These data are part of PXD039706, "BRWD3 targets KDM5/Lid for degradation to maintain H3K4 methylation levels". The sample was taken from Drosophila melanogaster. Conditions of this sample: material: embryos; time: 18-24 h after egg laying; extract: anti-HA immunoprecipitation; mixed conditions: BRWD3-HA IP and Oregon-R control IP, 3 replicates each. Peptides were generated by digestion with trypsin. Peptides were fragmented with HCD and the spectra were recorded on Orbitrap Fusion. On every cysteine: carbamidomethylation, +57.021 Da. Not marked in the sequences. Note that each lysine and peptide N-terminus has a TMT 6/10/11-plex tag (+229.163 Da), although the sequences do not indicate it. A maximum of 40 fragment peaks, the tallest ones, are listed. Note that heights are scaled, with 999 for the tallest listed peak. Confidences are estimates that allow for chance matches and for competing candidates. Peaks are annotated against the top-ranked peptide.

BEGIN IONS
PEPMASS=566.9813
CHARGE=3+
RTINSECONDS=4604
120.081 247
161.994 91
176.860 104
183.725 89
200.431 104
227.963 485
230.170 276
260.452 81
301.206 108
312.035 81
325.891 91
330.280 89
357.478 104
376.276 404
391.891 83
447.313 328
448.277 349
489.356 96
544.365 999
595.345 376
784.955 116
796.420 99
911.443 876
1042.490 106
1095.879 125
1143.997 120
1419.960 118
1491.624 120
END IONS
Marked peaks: y(1) 376.276, y(2) 447.313, y(3) 544.365, b(1) 301.206, b(2) 448.277, b(3) 595.345, b(5) 796.420, b(6) 911.443, b(7) 1042.490, imm(F) 120.081, tag ion 230.170
Best match: AFFSNDMLPAK
Conf.: high
Formula: C73[13C]8H125N15[15N]2O20S | Calculated monoisotopic mass: 1697.9217 Da | Precursor error: +0.2 ppm | Bond coverage: 9 of 10 | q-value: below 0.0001 | Source protein: LP03183p (CG32633-RA, D9PTS0) | Precursor neutral mass: 1697.922 Da